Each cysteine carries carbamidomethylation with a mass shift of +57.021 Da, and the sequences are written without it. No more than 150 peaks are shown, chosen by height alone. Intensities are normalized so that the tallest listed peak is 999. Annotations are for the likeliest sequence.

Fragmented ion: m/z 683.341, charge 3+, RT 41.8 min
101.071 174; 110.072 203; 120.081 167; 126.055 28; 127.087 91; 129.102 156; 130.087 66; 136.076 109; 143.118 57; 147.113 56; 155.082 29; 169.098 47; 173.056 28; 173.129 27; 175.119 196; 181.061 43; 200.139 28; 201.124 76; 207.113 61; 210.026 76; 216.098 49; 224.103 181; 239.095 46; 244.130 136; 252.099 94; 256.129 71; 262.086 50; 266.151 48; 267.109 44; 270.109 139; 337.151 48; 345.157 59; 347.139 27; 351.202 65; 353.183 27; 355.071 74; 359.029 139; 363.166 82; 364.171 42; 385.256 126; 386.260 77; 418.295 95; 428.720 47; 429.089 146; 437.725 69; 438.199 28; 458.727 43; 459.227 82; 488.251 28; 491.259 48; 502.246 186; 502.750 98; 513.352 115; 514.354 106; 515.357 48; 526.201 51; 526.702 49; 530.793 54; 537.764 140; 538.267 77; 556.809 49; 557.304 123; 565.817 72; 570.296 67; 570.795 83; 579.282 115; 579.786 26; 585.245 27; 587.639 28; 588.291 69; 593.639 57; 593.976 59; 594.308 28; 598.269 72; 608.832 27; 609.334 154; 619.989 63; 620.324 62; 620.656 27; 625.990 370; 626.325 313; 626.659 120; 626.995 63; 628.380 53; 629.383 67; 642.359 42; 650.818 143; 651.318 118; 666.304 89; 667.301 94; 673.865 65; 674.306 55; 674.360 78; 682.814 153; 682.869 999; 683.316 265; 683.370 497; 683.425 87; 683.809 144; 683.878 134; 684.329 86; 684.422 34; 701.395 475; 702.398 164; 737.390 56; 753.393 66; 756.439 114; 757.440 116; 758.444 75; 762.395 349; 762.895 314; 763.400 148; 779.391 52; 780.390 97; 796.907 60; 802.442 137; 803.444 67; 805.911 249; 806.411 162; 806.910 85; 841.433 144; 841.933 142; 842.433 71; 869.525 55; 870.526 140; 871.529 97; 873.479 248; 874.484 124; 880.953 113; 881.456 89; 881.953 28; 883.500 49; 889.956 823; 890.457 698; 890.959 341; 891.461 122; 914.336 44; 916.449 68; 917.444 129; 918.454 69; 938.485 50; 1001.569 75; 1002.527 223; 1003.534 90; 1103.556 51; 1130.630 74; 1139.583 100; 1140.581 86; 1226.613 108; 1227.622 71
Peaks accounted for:
y1	175.12
y4	491.26
y6	701.40
y6(2+)	351.20
y7	802.44
y8	873.48
y9	1002.53
y10	1139.58
y10(2+)	570.30
y11	1226.61
y14(2+)	762.40
y15(2+)	805.91
y16(2+)	841.43
y17(2+)	889.96
y17(3+)	593.64
y18(2+)	938.49
y18(3+)	625.99
b2	173.06
b3	270.11
b5	438.20
y14-H2O(2+)	753.39
y15-H2O(2+)	796.91
y17-H2O(2+)	880.95
b3-H2O	252.10
internal PAS	256.13
internal PPA	266.15
internal PPAS	353.18
imm(Q)	101.07
imm(H)	110.07
y10(2+) iso1	570.80
y17(3+) iso1	593.98
y17(3+) iso2	594.31
y18(3+) iso1	626.33
y18(3+) iso2	626.66
y18(3+) iso3	627.00
y6 iso1	702.40
y14(2+) iso1	762.90
y14(2+) iso2	763.40
y7 iso1	803.44
y15(2+) iso1	806.41
y15(2+) iso2	806.91
y16(2+) iso1	841.93
y16(2+) iso2	842.43
y8 iso1	874.48
y17-H2O(2+) iso1	881.46
y17-H2O(2+) iso2	881.95
y17(2+) iso1	890.46
y17(2+) iso2	890.96
y17(2+) iso3	891.46
y9 iso1	1003.53
y10 iso1	1140.58
y11 iso1	1227.62
Proposed peptide: N(deam)GPPASPSLSHEATPLSQTR
How sure: 0.99
PTMs: deamidation on N1
Elemental formula: C86H138N26O32
Calculated mass: 2046.9970 Da
From protein: MAP/microtubule affinity-regulating kinase 3 (MARK3, P27448)
Protein's organism: Homo sapiens
Observed mass: 2047.001 Da
Likely co-fragmented peptide: FSQMLQDKPLR (2+), giving b3 363.17, y3 385.26, y4 513.35, y5 628.38, y6 756.44, y7 869.53

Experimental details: Sample from Homo sapiens. Conditions of this sample: material: kidney tissue; method: LC-MS/MS, Q Exactive HF. Spectra were acquired by HCD fragmentation.